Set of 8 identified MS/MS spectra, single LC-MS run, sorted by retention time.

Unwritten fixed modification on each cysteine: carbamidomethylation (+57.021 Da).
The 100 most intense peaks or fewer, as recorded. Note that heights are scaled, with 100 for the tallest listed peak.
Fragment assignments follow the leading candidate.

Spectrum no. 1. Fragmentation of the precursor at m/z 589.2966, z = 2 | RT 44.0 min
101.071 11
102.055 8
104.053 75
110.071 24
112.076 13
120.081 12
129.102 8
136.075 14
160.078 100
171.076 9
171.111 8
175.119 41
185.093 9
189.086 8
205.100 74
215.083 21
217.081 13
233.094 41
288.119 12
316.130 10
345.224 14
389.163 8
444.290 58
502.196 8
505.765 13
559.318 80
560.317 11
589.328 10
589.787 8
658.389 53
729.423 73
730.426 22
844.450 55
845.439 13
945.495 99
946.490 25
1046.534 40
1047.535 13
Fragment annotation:
104.05	Imm-M
171.11	int. AV
175.12	y1
189.09	int. TD-CO
205.10	a2
215.08	b2-H2O
217.08	int. TD
233.09	b2
288.12	int. TDA
316.13	b3-H2O
345.22	y3
389.16	int. TTDA
444.29	y4
502.20	b5-H2O
559.32	y5
560.32	y5 isotope
658.39	y6
729.42	y7
730.43	y7 isotope
844.45	y8
945.50	y9
1046.53	y10
1047.54	y10 isotope
Candidate sequences:
- MTTDAVDVVAR - very high, 99%
Formula: C48H84N14O18S
Theoretical neutral mass: 1176.5809 Da
Error: -1.9 ppm

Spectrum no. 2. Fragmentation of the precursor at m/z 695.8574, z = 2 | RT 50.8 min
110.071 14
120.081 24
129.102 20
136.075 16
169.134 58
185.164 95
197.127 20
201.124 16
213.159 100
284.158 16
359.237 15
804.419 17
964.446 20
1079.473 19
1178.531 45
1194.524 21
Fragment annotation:
185.16	a2
213.16	b2
359.24	y3
804.42	y8
964.45	y9
1079.47	y10
1178.53	y11
Candidate sequences:
- IVVDCASTADALR - high, 90%
Formula: C57H99N17O21S
Theoretical neutral mass: 1389.6922 Da
Error: +5.8 ppm

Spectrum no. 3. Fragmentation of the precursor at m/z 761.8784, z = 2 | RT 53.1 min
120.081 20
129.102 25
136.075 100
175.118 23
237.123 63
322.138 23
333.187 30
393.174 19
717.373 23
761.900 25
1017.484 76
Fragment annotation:
136.08	Imm-Y
175.12	y1
237.12	a2
322.14	b3
333.19	y3
393.17	b4
1017.48	y10
Candidate sequences:
- TYGALANDGVIDGTR - high, 90%
Formula: C64H103N19O24
Theoretical neutral mass: 1521.7423 Da
Error: -0.1 ppm

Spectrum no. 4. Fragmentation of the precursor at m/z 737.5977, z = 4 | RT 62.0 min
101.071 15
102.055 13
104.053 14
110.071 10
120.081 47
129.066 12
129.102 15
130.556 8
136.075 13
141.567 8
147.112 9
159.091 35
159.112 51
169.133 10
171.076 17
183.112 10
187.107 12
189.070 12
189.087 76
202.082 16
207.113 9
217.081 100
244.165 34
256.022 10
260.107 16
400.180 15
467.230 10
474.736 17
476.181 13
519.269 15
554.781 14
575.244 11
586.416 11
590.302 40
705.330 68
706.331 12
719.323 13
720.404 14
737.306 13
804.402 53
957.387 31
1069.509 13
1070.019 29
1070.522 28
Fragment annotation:
101.07	Imm-Q
102.06	Imm-E
104.05	Imm-M
129.07	int. AG
189.07	int. GM
189.09	a2
217.08	b2
260.11	int. AGM
476.18	b5
519.27	y4
575.24	b6
590.30	y5
705.33	y6
706.33	y6 isotope
804.40	y7
1070.02	y19-H2O++
1070.52	y19-H2O++ isotope
Candidate sequences:
- SEAGMVTDPVTCRPDNTLAQVDALCAR - high, 90%
Formula: C119H199N37O44S3
Theoretical neutral mass: 2946.3634 Da
Error: -0.6 ppm

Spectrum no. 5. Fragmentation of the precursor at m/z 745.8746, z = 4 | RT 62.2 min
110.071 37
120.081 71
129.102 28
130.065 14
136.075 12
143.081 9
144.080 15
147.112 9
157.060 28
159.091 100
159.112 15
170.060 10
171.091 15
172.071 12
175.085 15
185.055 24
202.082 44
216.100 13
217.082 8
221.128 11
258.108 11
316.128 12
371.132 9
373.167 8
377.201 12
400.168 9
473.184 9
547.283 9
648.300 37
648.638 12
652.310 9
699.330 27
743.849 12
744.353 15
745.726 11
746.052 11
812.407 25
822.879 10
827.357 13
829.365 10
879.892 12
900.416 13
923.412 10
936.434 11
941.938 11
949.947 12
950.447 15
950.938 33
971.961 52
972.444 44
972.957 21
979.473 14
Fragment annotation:
110.07	Imm-H
143.08	b2
202.08	int. SGG
258.11	b3
373.17	int. PSTS
547.28	y5
648.30	y20+++
648.64	y20+++ isotope
699.33	b8
743.85	y14++
744.35	y14++ isotope
812.41	b9
822.88	y16++
879.89	y18++
923.41	y19++
971.96	y20++
979.47	y9
Candidate sequences:
- AADAGAELLILPSGGSAPTGDHPTPHPSTSR - high, 90%
Formula: C127H202N38O45
Theoretical neutral mass: 2979.4686 Da
Error: +0.2 ppm

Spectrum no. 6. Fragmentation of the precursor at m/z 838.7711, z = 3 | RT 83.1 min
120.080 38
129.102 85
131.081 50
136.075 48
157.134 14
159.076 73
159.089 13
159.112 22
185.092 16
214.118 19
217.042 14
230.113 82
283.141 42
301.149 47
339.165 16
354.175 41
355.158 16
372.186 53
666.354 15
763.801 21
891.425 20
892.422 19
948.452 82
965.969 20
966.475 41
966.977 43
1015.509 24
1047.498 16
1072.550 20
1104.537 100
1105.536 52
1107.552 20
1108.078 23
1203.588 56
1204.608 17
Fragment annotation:
131.08	a2
159.08	b2
214.12	int. AAA
230.11	b3
283.14	b4-H2O
301.15	b4
354.18	b5-H2O
372.19	b5
666.35	y13++
891.43	y8
892.42	y8 isotope
948.45	y9
965.97	y20++
966.48	y20++ isotope
966.98	y20++ 2nd isotope
1015.51	y21++
1104.54	y11
1105.54	y11 isotope
Candidate sequences:
- SAAAALVDAGADAVKVGVGPGSICTTR - high, 90%
Formula: C105H180N32O37S
Theoretical neutral mass: 2513.2908 Da
Error: +0.3 ppm

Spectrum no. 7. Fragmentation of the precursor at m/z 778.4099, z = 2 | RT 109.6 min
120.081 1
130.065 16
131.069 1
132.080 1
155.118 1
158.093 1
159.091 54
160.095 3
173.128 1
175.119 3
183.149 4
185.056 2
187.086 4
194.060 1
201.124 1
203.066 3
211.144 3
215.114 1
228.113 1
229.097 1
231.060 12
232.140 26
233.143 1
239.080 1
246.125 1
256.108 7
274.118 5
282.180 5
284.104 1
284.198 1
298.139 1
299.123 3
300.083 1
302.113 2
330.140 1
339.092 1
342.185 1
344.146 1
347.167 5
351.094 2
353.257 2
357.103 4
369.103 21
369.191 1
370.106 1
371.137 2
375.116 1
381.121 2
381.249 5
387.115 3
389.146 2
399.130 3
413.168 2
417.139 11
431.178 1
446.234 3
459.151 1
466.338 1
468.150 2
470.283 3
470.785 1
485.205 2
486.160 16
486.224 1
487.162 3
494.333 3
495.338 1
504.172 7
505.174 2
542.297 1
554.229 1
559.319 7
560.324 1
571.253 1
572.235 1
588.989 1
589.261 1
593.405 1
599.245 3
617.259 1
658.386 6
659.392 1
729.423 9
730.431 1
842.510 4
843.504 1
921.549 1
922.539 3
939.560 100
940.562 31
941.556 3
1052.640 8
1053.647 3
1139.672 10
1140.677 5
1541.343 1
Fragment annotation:
158.09	y1-NH3
159.09	Imm-W
160.10	Imm-W isotope
173.13	int. SL-CO
175.12	y1
183.15	int. LP-CO
201.12	int. SL
203.07	a2
211.14	int. LP
215.11	y2-NH3
231.06	b2
232.14	y2
233.14	y2 isotope
246.13	int. WS-CO
256.11	int. WS-H2O
274.12	int. WS
282.18	int. PLA
284.20	int. LAV
302.11	int. DW
330.14	y3-NH3
347.17	y3
381.25	int. PLAV
389.15	a3
399.13	b3-H2O
417.14	b3
446.23	y4
470.28	y9++
470.79	y9++ isotope
486.16	b4-H2O
487.16	b4-H2O isotope
494.33	int. PLAVL
495.34	int. PLAVL isotope
504.17	b4
505.17	b4 isotope
542.30	y5-NH3
559.32	y5
560.32	y5 isotope
589.26	a5
599.25	b5-H2O
617.26	b5
658.39	y6
659.39	y6 isotope
729.42	y7
730.43	y7 isotope
842.51	y8
921.55	y9-H2O
922.54	y9-NH3
939.56	y9
940.56	y9 isotope
1052.64	y10
1053.65	y10 isotope
1139.67	y11
1140.68	y11 isotope
Candidate sequences:
- DDWSLPLAVLVDGR - very high, 99%
Formula: C70H110N18O22
Theoretical neutral mass: 1554.8042 Da
Error: +0.7 ppm

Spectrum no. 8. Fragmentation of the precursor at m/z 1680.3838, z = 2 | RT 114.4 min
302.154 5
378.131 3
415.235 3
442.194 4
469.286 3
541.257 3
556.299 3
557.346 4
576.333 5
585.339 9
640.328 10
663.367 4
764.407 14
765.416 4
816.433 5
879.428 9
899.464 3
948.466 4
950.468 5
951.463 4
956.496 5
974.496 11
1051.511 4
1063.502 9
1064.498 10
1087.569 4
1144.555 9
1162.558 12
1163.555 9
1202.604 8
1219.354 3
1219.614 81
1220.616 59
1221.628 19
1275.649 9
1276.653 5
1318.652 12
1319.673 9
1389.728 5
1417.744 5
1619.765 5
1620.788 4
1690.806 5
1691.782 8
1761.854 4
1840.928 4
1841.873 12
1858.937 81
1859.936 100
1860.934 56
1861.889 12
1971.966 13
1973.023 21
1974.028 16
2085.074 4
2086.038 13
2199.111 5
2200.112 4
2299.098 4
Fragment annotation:
302.15	b3
415.24	b4
541.26	int. PAASDV
557.35	a6
576.33	y5
585.34	b6
663.37	y6
764.41	y7
765.42	y7 isotope
879.43	y8
948.47	b9
950.47	y9
951.46	y9 isotope
1051.51	y10
1063.50	b10
1064.50	b10 isotope
1144.56	b11-H2O
1162.56	b11
1163.56	b11 isotope
1202.60	y12-NH3
1219.61	y12
1220.62	y12 isotope
1221.63	y12 2nd isotope
1275.65	b12
1276.65	b12 isotope
1318.65	y13
1417.74	y14
1690.81	y17
1761.85	y18
1840.93	y19-H2O
1841.87	y19-NH3
1858.94	y19
1859.94	y19 isotope
1860.93	y19 2nd isotope
2085.07	y21
Candidate sequences:
- VAMLGLTFDDVLLLPAASDVVPATADTSSQLTK - high, 90%
Formula: C149H247N35O50S
Theoretical neutral mass: 3358.7582 Da
Error: -1.5 ppm

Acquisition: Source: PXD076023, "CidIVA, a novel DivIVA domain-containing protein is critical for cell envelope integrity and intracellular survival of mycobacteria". The sample: organism: Mycobacterium smegmatis; material: cell lysate immunoprecipitate; treatment: anti-FLAG pull-down; time: 12 h growth. Proteins were subjected to digestion with trypsin. Run on orbitrap, fragmented with HCD.